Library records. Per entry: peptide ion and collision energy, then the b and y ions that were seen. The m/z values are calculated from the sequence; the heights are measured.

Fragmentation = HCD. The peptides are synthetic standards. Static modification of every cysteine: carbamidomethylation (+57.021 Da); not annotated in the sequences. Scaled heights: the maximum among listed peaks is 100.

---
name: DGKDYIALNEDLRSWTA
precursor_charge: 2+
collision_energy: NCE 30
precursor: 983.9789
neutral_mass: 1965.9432
m_z: [191.103, 301.151, 416.178, 464.214, 579.241, 620.315, 674.325, 692.325, 733.399, 752.376, 763.362, 795.892, 848.426, 876.446, 888.931, 897.955, 926.465, 939.455, 977.469, 990.489, 1091.512, 1119.532, 1204.596, 1234.559, 1275.633, 1388.717, 1551.780, 1666.807]
y: [4, 20, 61, 6, 49, 13, 6, 40, 55, 3, 22, 2, 17, 12, 7, 4, 7, 6, 13, 3, 49, 2, 48, 5, 100, 31, 14, 12]
ion: ["y2", "b3", "b4", "y4", "b5", "y5", "b12^2+", "b6", "y6", "b13^2+", "b7", "b14^2+", "y7", "b8", "b15^2+", "y15^2+", "y16^2+", "b16^2+", "y8", "b9", "y9", "b10", "y10", "b11", "y11", "y12", "y13", "y14"]

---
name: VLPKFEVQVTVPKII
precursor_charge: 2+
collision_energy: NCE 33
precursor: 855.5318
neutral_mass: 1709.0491
m_z: [213.160, 245.186, 373.281, 438.307, 470.334, 569.402, 585.376, 700.929, 714.419, 749.456, 789.984, 805.998, 813.487, 897.577, 941.545, 996.645, 1040.614, 1125.688, 1141.662, 1240.730, 1272.756, 1497.904]
y: [14, 8, 12, 7, 100, 8, 7, 4, 7, 49, 4, 9, 7, 6, 7, 6, 4, 9, 21, 13, 18, 15]
ion: ["b2", "y2", "y3", "b4", "y4", "y5", "b5", "y12^2+", "b6", "y13^2+", "b14^2+", "y14^2+", "b7", "y8", "b8", "y9", "b9", "y10", "b10", "b11", "y11", "y13"]

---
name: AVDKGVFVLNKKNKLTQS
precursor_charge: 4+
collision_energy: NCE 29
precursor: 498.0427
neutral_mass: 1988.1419
m_z: [106.050, 171.113, 471.256, 473.949, 522.298, 530.809, 568.677, 570.325, 586.021, 586.345, 587.351, 607.019, 628.707, 636.885, 640.042, 710.420, 717.393, 788.464]
y: [31, 23, 15, 15, 8, 23, 23, 46, 69, 62, 92, 100, 46, 62, 62, 38, 46, 31]
ion: ["y1", "b2", "b5", "y12^3+", "b10^2+", "y9^2+", "y15^3+", "b6", "b16^3+", "b11^2+", "y10^2+", "y16^3+", "b17^3+", "y11^2+", "y17^3+", "y12^2+", "b7", "y14^2+"]

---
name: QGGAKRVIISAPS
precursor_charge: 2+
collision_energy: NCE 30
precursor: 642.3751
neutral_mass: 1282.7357
m_z: [186.087, 203.103, 274.140, 361.172, 405.751, 462.293, 474.256, 505.809, 541.327, 578.346, 589.854, 810.494, 842.509, 923.578, 1010.611, 1081.648, 1098.663]
y: [1, 100, 8, 2, 2, 5, 1, 2, 14, 2, 5, 4, 1, 7, 4, 41, 1]
ion: ["b2", "y2", "y3", "y4", "b8^2+", "b9^2+", "y5", "b10^2+", "b11^2+", "y12^2+", "b12^2+", "b8", "y8", "b9", "b10", "b11", "y11"]

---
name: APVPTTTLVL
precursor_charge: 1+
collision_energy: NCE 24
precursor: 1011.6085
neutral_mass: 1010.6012
m_z: [268.166, 365.218, 466.266, 567.314, 668.361, 744.450, 781.445, 843.519, 880.514, 940.571]
y: [1, 1, 5, 10, 13, 73, 54, 4, 100, 2]
ion: ["b3", "b4", "b5", "b6", "b7", "y7", "b8", "y8", "b9", "y9"]

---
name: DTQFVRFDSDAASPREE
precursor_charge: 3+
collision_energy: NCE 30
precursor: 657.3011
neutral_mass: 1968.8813
m_z: [148.060, 217.082, 265.632, 309.148, 344.667, 345.140, 374.193, 433.204, 492.209, 505.241, 530.257, 548.757, 591.277, 606.270, 617.289, 641.789, 677.307, 688.326, 690.313, 739.847, 747.378, 759.363, 813.381, 874.390, 877.411, 894.447, 961.422, 1009.474, 1076.449, 1096.506, 1211.533, 1223.517, 1282.570, 1353.607]
y: [9, 29, 14, 10, 1, 22, 1, 3, 15, 2, 70, 3, 5, 10, 86, 7, 2, 71, 35, 52, 7, 35, 100, 10, 46, 3, 12, 8, 3, 6, 15, 3, 7, 2]
ion: ["y1", "b2", "y4^2+", "y5^2+", "y6^2+", "b3", "b6^2+", "y3", "b4", "b8^2+", "y4", "b9^2+", "b5", "b10^2+", "y5", "b11^2+", "b12^2+", "y6", "y12^2+", "y13^2+", "b6", "y7", "y14^2+", "y8", "y15^2+", "b7", "y9", "b8", "y10", "b9", "b10", "y11", "b11", "b12"]

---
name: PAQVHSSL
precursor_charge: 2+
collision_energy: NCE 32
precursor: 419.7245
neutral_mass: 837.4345
m_z: [110.071, 132.102, 169.097, 219.134, 267.145, 297.156, 306.166, 310.661, 354.177, 396.224, 443.225, 533.283, 542.293, 670.352, 741.389]
y: [100, 59, 60, 39, 88, 86, 9, 46, 27, 39, 90, 22, 22, 20, 87]
ion: ["immonium H", "y1", "b2", "y2", "b5^2+", "b3", "y3", "b6^2+", "b7^2+", "b4", "y4", "b5", "y5", "y6", "y7"]

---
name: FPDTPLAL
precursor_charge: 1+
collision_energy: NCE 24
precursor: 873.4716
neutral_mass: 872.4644
m_z: [245.128, 360.155, 413.276, 461.203, 514.324, 558.256, 629.350, 671.340, 726.403, 742.377]
y: [4, 3, 96, 62, 15, 3, 2, 45, 16, 100]
ion: ["b2", "b3", "y4", "b4", "y5", "b5", "y6", "b6", "y7", "b7"]

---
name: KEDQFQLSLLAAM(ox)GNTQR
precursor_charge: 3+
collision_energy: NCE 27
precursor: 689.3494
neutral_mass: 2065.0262
m_z: [175.119, 303.178, 324.653, 361.666, 373.172, 388.682, 397.185, 404.225, 432.703, 445.224, 488.740, 489.245, 501.230, 518.268, 545.282, 545.787, 575.290, 601.824, 637.343, 648.299, 672.862, 722.325, 746.379, 776.357, 793.362, 864.399, 882.435, 889.441, 976.473, 977.483, 1089.557, 1090.567, 1177.599, 1202.642, 1273.679, 1344.716]
y: [12, 8, 2, 17, 2, 13, 23, 12, 18, 7, 20, 23, 6, 12, 18, 10, 79, 24, 20, 11, 7, 65, 3, 24, 95, 100, 2, 15, 29, 41, 62, 32, 4, 12, 7, 3]
ion: ["y1", "y2", "b5^2+", "y6^2+", "b3", "b6^2+", "y7^2+", "y3", "y8^2+", "b7^2+", "b8^2+", "y9^2+", "b4", "y4", "b9^2+", "y10^2+", "y5", "b10^2+", "b11^2+", "b5", "b12^2+", "y6", "b13^2+", "b6", "y7", "y8", "b16^2+", "b7", "b8", "y9", "b9", "y10", "y11", "b10", "b11", "b12"]

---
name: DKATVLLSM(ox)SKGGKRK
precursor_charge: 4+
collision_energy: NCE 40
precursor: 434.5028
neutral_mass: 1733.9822
m_z: [147.113, 244.129, 273.180, 303.214, 315.166, 332.187, 337.227, 369.882, 380.743, 416.214, 454.261, 488.330, 497.777, 515.282, 545.352, 554.319, 610.861, 628.366, 673.447, 760.479, 907.514, 994.546]
y: [10, 12, 1, 7, 13, 2, 9, 1, 23, 41, 26, 9, 100, 63, 87, 58, 12, 19, 21, 43, 2, 5]
ion: ["y1", "b2", "y5^2+", "y2", "b3", "y9^3+", "y6^2+", "y10^3+", "y7^2+", "b4", "y8^2+", "y4", "y9^2+", "b5", "y5", "y10^2+", "y11^2+", "b6", "y6", "y7", "y8", "y9"]

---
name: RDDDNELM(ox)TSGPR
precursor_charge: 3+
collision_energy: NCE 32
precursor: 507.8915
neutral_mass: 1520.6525
m_z: [175.119, 272.135, 272.172, 329.193, 332.658, 373.141, 387.162, 389.200, 416.225, 429.683, 502.189, 503.201, 517.273, 616.232, 664.308, 745.275, 777.392, 858.359, 1005.394]
y: [2, 2, 5, 15, 2, 5, 7, 1, 28, 1, 22, 5, 59, 41, 45, 100, 7, 22, 2]
ion: ["y1", "b2", "y2", "y3", "y6^2+", "b6^2+", "b3", "y7^2+", "y4", "b7^2+", "b4", "b8^2+", "y5", "b5", "y6", "b6", "y7", "b7", "b8"]

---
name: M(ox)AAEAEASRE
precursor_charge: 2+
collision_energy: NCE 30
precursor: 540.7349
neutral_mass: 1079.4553
m_z: [148.060, 219.080, 290.117, 304.162, 391.194, 419.159, 462.231, 467.208, 490.197, 591.273, 619.239, 662.310, 791.353, 862.390, 933.409]
y: [4, 100, 47, 3, 11, 16, 30, 5, 4, 45, 3, 72, 83, 98, 22]
ion: ["y1", "b2", "b3", "y2", "y3", "b4", "y4", "b9^2+", "b5", "y5", "b6", "y6", "y7", "y8", "b9"]

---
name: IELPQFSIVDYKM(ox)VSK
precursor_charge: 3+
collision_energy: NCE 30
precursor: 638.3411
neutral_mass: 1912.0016
m_z: [147.113, 234.145, 243.134, 333.213, 356.218, 386.207, 480.249, 593.313, 608.344, 666.847, 730.876, 771.407, 779.403, 835.945, 886.434, 900.466, 985.502, 1098.586, 1185.618, 1332.687, 1460.745]
y: [3, 5, 84, 2, 7, 7, 4, 3, 3, 9, 8, 7, 100, 40, 10, 7, 12, 4, 9, 9, 1]
ion: ["y1", "y2", "b2", "y3", "b3", "y6^2+", "y4", "y10^2+", "y5", "y11^2+", "y12^2+", "y6", "y13^2+", "y14^2+", "y7", "y15^2+", "y8", "y9", "y10", "y11", "y12"]

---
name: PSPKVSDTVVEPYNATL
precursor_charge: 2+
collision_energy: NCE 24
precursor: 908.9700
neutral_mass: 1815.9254
m_z: [185.092, 233.150, 418.230, 570.301, 618.827, 678.346, 700.359, 711.367, 757.380, 792.899, 807.388, 812.415, 843.423, 860.444, 911.483, 1010.552, 1139.594, 1399.710]
y: [4, 12, 5, 7, 9, 68, 5, 3, 20, 53, 21, 9, 20, 4, 25, 38, 100, 11]
ion: ["b2", "y2", "y4", "b11^2+", "b12^2+", "y6", "b13^2+", "b7", "b14^2+", "b15^2+", "y7", "b8", "b16^2+", "y16^2+", "b9", "b10", "b11", "b13"]